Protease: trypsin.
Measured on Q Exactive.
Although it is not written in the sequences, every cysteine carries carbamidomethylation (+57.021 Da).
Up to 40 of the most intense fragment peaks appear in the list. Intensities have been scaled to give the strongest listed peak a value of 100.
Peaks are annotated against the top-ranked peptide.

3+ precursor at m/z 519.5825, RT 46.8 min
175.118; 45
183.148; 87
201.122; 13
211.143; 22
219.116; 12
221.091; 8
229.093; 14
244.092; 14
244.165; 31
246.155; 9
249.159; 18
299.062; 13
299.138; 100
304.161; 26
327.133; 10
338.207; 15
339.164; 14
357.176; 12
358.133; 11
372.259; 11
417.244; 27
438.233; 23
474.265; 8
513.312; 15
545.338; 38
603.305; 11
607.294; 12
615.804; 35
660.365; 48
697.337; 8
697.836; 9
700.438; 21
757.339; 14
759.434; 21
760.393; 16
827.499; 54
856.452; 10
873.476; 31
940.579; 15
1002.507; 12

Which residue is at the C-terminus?
That is arginine (R).

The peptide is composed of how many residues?
Peptide length = 13 residues.

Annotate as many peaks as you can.
175.118 = y_1, 221.091 = internal-YG, 229.093 = internal-GGN, 244.092 = internal-NE, 299.138 = a_2, 304.161 = y_2, 327.133 = b_2, 358.133 = internal-NEN, 417.244 = y_3, 545.338 = y_4, 607.294 = y_11-NH3²⁺, 615.804 = y_11²⁺, 660.365 = y_5, 697.337 = y_12²⁺, 697.836 = y_12²⁺ 13C, 759.434 = y_6, 856.452 = y_7-NH3, 873.476 = y_7

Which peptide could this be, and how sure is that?
1) YYGGNENVDKIER (near certain, 99%)